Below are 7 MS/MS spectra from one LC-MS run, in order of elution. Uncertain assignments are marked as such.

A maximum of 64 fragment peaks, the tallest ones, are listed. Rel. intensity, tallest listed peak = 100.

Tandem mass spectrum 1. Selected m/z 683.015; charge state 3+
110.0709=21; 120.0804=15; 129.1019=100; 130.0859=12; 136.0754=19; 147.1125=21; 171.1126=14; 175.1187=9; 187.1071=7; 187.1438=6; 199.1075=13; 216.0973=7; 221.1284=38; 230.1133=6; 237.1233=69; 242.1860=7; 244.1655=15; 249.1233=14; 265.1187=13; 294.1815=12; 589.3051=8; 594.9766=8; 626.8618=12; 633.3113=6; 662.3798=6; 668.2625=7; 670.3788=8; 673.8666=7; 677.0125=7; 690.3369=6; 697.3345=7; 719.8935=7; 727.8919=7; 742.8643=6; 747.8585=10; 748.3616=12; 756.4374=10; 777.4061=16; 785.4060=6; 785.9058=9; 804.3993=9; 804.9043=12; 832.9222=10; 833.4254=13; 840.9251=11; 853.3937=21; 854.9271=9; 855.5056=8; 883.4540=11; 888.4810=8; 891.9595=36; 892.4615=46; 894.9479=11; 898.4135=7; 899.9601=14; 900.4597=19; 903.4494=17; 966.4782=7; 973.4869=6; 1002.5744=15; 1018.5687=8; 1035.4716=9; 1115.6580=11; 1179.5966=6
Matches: no peptide assigned

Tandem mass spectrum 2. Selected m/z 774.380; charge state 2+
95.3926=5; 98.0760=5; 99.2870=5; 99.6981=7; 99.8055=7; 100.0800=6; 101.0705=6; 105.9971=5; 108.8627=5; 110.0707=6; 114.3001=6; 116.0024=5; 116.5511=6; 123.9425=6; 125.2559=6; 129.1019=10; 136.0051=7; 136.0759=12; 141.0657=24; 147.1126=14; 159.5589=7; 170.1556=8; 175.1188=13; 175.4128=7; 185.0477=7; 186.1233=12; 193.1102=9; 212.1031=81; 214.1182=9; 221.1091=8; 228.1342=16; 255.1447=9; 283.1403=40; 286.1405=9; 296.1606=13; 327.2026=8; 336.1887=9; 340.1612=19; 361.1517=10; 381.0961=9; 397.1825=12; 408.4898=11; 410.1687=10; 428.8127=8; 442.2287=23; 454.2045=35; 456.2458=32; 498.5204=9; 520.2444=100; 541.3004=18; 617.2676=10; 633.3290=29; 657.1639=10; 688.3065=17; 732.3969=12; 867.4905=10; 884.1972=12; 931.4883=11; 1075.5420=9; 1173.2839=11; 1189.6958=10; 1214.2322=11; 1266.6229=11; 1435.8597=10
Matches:
#1 [+26.0157]-GGAAGGGYAQVLPM[+15.9949]EK - highly likely
Mods: an acetaldehyde adduct on the N-terminus and oxidation on M14
What each peak is: y4+ at 520.2444 | b3+ at 212.1031 | b4+ at 283.1403 | b7+ at 454.2045 | y4-CH4SO+ at 456.2458 | y5+ at 633.3290 | b2+ at 141.0657 | b5+ at 340.1612 | b9+ at 688.3065 | internal QV at 228.1342 | y1+ at 147.1126 | y6+ at 732.3969 | Imm-Y at 136.0759 | b6+ at 397.1825 | y8+ at 931.4883 | y8-CH4SO+ at 867.4905 | y1-H2O+ at 129.1019 | b8+ at 617.2676 | a4+ at 255.1447 | Imm-Q at 101.0705

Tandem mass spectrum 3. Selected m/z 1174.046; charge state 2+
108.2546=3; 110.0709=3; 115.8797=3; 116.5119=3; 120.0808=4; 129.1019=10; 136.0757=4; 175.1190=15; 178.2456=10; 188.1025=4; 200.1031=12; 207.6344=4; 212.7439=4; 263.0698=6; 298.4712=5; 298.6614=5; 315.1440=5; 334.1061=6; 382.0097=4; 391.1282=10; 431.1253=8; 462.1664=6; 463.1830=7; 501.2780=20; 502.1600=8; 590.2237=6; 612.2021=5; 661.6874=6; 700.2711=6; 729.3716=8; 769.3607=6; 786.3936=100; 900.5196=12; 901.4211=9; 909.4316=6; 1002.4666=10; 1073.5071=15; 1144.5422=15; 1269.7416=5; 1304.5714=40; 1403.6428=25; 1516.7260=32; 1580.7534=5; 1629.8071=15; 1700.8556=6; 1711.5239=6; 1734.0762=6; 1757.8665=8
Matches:
#1 GAAQM[+15.9949]DGAILVC[+57.0215]AATDGPMPQTR - almost certain
Mods: oxidation on M5 and carbamidomethylation on C12
Chemical formula: C95H159N29O34S3
Peptide ends: one end was not made by the enzyme
What each peak is: y7+ at 786.3936 | y12+ at 1304.5714 | y14+ at 1516.7260 | y13+ at 1403.6428 | y4+ at 501.2780 | y15+ at 1629.8071 | y11+ at 1144.5422 | y1+ at 175.1190 | y10+ at 1073.5071 | b3+ at 200.1031 | internal QM[+15.9949]D at 391.1282 | y9+ at 1002.4666 | y8+ at 901.4211 | y17+ at 1757.8665 | y6+ at 729.3716 | y7-NH3+ at 769.3607 | y16+ at 1700.8556 | internal AQM[+15.9949]D at 462.1664 | b8-H2O+ at 700.2711 | b6+ at 590.2237 | internal M[+15.9949]D at 263.0698

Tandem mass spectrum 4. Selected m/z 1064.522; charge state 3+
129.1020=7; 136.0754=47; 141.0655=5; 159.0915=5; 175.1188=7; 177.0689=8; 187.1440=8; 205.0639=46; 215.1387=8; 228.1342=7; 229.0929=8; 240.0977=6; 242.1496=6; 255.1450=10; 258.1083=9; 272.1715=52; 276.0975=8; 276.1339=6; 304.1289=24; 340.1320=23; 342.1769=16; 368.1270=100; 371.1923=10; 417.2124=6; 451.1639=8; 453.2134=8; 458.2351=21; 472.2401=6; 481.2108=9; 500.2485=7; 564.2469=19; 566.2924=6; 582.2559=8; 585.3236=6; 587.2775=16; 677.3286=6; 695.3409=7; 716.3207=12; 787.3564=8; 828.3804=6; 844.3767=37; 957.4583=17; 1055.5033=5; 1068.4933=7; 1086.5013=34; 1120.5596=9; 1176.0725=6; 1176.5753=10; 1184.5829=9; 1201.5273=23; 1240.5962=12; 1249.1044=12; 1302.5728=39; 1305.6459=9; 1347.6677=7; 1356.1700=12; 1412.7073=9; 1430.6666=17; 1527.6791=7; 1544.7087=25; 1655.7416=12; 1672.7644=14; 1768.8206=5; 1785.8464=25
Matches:
#1 M[+15.9949]GYLTIEQINNILQNKTDELGAEEGEPR - almost certain
Mods: oxidation on M1
Chemical formula: C135H219N37O50S
What each peak is: b3+ at 368.1270 | y2+ at 272.1715 | Imm-Y at 136.0754 | b2+ at 205.0639 | y12+ at 1302.5728 | y8+ at 844.3767 | y10+ at 1086.5013 | y16+ at 1785.8464 | y14+ at 1544.7087 | b3-CH4SO+ at 304.1289 | a3+ at 340.1320 | y11+ at 1201.5273 | y4+ at 458.2351 | b5-H2O+ at 564.2469 | y13+ at 1430.6666 | y9+ at 957.4583 | y5+ at 587.2775 | internal INN at 342.1769 | y15+ at 1672.7644 | y22++ at 1249.1044 | y24++ at 1356.1700 | y15-NH3+ at 1655.7416 | y22-NH3++ at 1240.5962 | y6+ at 716.3207 | y21-NH3++ 13C at 1176.5753 | y2-NH3+ at 255.1450 | internal IEQ at 371.1923 | y21++ at 1184.5829 | y25++ at 1412.7073 | y20++ at 1120.5596 | internal EQ at 258.1083 | y23++ at 1305.6459 | b4+ at 481.2108 | internal LT-CO at 187.1440 | a4+ at 453.2134 | internal NN at 229.0929 | a2+ at 177.0689 | b5+ at 582.2559 | y7+ at 787.3564 | internal LT at 215.1387 | internal IN at 228.1342 | y1+ at 175.1188 | y14-NH3+ at 1527.6791 | b6+ at 695.3409 | y10-H2O+ at 1068.4933 | y24-NH3++ at 1347.6677 | y21-NH3++ at 1176.0725 | b6-H2O+ at 677.3286 | y15-NH3++ at 828.3804 | b4-CH4SO+ at 417.2124 | internal QI at 242.1496 | internal TIEQ at 472.2401 | internal EQ-H2O at 240.0977 | y16-NH3+ at 1768.8206 | b2-CH4SO+ at 141.0655 | y19-NH3++ at 1055.5033

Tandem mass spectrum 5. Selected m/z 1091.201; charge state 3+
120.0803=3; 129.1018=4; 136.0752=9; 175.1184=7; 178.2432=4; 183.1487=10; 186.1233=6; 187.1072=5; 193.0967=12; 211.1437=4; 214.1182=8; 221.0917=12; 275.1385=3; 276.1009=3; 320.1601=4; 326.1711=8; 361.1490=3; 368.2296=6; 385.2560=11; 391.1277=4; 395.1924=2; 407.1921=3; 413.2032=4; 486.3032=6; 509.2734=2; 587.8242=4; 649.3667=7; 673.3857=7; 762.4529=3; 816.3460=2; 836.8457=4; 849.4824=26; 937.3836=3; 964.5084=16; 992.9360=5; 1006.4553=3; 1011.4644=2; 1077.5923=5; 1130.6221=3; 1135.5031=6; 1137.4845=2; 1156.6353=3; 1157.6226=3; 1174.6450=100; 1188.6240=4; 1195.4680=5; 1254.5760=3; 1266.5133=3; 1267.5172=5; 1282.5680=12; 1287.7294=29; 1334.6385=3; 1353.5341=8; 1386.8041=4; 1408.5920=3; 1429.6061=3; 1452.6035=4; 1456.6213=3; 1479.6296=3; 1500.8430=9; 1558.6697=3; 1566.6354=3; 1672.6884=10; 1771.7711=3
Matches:
#1 GYVSAEENREFC[+71.0371]TDVNVLPIDSIYTPIR - highly likely
Mods: propionamide on C12
Chemical formula: C144H223N37O48S
What each peak is: y10+ at 1174.6450 | y11+ at 1287.7294 | y7+ at 849.4824 | y8+ at 964.5084 | b11+ at 1282.5680 | a2+ at 193.0967 | b2+ at 221.0917 | y3+ at 385.2560 | internal LP-CO at 183.1487 | b14+ at 1672.6884 | y13+ at 1500.8430 | Imm-Y at 136.0752 | internal PID at 326.1711 | internal VN at 214.1182 | y5+ at 649.3667 | y1+ at 175.1184 | b10+ at 1135.5031 | y3-NH3+ at 368.2296 | y4+ at 486.3032 | internal VN-CO at 186.1233 | y9+ at 1077.5923 | internal VS at 187.1072 | b17++ at 992.9360 | internal C[+71.0371]TD at 391.1277 | internal LP at 211.1437 | b3+ at 320.1601 | b14++ at 836.8457 | y12+ at 1386.8041 | internal PIDS at 413.2032 | y10++ at 587.8242 | b15+ at 1771.7711 | b12+ at 1456.6213 | a11+ at 1254.5760 | Imm-F at 120.0803 | b4+ at 407.1921 | y10-H2O+ at 1156.6353 | b9+ at 1006.4553 | y10-NH3+ at 1157.6226 | y6+ at 762.4529 | internal C[+71.0371]T at 276.1009

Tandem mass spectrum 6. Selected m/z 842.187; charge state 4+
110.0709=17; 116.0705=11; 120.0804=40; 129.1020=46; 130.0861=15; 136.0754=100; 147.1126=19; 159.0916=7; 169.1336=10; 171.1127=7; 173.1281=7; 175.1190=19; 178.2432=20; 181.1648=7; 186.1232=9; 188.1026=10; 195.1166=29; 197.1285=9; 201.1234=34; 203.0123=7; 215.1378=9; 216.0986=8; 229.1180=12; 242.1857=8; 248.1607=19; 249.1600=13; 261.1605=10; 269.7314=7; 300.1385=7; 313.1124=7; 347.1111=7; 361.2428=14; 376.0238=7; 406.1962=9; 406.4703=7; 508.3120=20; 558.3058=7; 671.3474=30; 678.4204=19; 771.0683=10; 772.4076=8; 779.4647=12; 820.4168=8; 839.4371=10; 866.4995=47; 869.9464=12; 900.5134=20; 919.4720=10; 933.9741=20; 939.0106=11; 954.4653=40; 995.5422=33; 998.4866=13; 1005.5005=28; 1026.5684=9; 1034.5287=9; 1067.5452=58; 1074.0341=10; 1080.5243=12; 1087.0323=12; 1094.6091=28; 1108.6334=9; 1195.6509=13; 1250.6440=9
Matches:
#1 VTAERNPADLKWDEIGAE[+14.0157]YVVESTGLFLTK - highly likely
Mods: methylation on E18
Chemical formula: C152H237N37O49
What each peak is: Imm-Y at 136.0754 | b10+ at 1067.5452 | y8+ at 866.4995 | y1-H2O+ at 129.1020 | Imm-F at 120.0804 | b9+ at 954.4653 | b2+ at 201.1234 | y9+ at 995.5422 | b6+ at 671.3474 | b18++ at 1005.5005 | y10+ at 1094.6091 | b17++ at 933.9741 | y4+ at 508.3120 | y1+ at 147.1126 | y2+ at 248.1607 | y6+ at 678.4204 | y1-NH3+ at 130.0861 | y3+ at 361.2428 | b11+ at 1195.6509 | internal DL at 229.1180 | y7+ at 779.4647 | b15++ at 869.9464 | b19++ at 1087.0323 | y2-NH3++ at 116.0705 | b8+ at 839.4371 | internal LF at 261.1605 | internal LT-H2O at 197.1285 | internal E[+14.0157]YV at 406.1962 | internal LT at 215.1378 | internal LK at 242.1857 | Imm-W at 159.0916 | internal IG at 171.1127 | a2+ at 173.1281

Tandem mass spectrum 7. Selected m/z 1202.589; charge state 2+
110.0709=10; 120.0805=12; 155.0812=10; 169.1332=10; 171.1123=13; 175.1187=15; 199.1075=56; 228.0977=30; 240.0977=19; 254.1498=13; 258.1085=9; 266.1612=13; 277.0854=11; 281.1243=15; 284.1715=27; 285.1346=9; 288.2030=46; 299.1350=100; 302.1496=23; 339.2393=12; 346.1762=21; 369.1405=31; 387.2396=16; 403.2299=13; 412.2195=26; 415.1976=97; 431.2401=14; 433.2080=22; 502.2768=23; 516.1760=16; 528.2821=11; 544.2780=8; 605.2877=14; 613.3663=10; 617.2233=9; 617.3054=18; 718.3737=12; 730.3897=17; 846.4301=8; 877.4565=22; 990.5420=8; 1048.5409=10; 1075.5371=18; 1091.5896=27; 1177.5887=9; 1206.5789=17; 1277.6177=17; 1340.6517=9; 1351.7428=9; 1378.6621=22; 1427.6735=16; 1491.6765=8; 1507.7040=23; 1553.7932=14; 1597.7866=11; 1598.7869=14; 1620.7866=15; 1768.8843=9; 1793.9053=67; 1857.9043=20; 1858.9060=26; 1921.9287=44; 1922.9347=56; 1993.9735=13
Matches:
#1 [+42.0106]-ANAIAPGFIETAMTQQLSDDIR - highly likely
Mods: acetylation on the N-terminus
Chemical formula: C103H166N28O36S
What each peak is: b3+ at 299.1350 | y17+ 13C at 1922.9347 | y2+ at 288.2030 | y17+ at 1921.9287 | b2+ at 228.0977 | b4+ at 412.2195 | y13+ at 1507.7040 | internal PGF at 302.1496 | y12+ at 1378.6621 | y9+ at 1075.5371 | y10+ at 1206.5789 | y11+ at 1277.6177 | y14+ at 1620.7866 | y1+ at 175.1187 | b3-H2O+ at 281.1243 | y5+ at 605.2877 | y3+ at 403.2299 | y6+ at 718.3737 | Imm-F at 120.0805 | internal PGFIE at 544.2780 | y7+ at 846.4301

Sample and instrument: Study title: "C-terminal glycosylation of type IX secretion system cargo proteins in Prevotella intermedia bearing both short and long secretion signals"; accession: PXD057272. The analysed material came from Prevotella intermedia ATCC 25611 = DSM 20706. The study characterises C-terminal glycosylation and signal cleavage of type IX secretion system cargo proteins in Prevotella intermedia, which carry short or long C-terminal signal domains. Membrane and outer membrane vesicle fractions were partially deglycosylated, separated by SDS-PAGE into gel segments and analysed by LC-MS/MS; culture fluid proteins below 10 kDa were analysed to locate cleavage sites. The sample: strain: ATCC 25611; medium: brain-heart infusion and tryptic soy broth with hemin, vitamin K and cysteine; time: 24 h growth. Peptides were generated by digestion with trypsin. Acquisition instrument: Orbitrap Fusion Lumos.